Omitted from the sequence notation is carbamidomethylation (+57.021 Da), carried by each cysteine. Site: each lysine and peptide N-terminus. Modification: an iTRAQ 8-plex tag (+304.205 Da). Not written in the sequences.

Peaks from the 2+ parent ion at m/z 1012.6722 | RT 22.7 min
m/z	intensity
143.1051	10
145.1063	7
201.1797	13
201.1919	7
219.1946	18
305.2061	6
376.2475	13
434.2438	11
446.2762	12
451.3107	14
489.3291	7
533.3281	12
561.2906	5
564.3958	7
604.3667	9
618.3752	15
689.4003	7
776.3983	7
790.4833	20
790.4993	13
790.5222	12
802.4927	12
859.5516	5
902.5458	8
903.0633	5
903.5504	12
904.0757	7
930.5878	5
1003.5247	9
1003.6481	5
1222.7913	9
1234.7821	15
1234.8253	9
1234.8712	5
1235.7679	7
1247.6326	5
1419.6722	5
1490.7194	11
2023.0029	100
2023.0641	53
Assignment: ALEALKPELK
How sure: 99%
Lower-ranked matches: nothing close
PTMs: only the fixed ones
Molecular formula: C72[13C]21H162N21[15N]3O24
Theoretical neutral mass: 2023.2809 Da
Backbone bonds with an ion: 8 of 9
Observed mass: 2023.330 Da
Residues whose order the peaks leave open: P7-E8
Annotation:
143.1051	10	unknown
145.1063	7	unknown
201.1797	13	unknown
201.1919	7	unknown
219.1946	18	unknown
305.2061	6	unknown
376.2475	13	b(1)+
434.2438	11	unknown
446.2762	12	unknown
451.3107	14	y(1)+
489.3291	7	b(2)+
533.3281	12	unknown
561.2906	5	unknown
564.3958	7	y(2)+
604.3667	9	unknown
618.3752	15	b(3)+
689.4003	7	b(4)+
776.3983	7	unknown
790.4833	20	unknown
790.4993	13	y(4)+
790.5222	12	unknown
802.4927	12	b(5)+
859.5516	5	unknown
902.5458	8	unknown
903.0633	5	unknown
903.5504	12	unknown
904.0757	7	unknown
930.5878	5	unknown
1003.5247	9	unknown
1003.6481	5	parent-H2O++
1222.7913	9	y(5)+
1234.7821	15	b(6)+
1234.8253	9	unknown
1234.8712	5	unknown
1235.7679	7	unknown
1247.6326	5	unknown
1419.6722	5	unknown
1490.7194	11	unknown
2023.0029	100	unknown
2023.0641	53	unknown

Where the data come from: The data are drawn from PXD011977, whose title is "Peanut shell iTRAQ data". The biological material was derived from Arachis hypogaea. Recorded for this sample: run type: fraction series; material: shell; extract: high-pH reversed-phase peptide fraction; itraq channels: mixed treatment conditions. The digesting enzyme was trypsin. The mass spectrometer was TripleTOF 5600.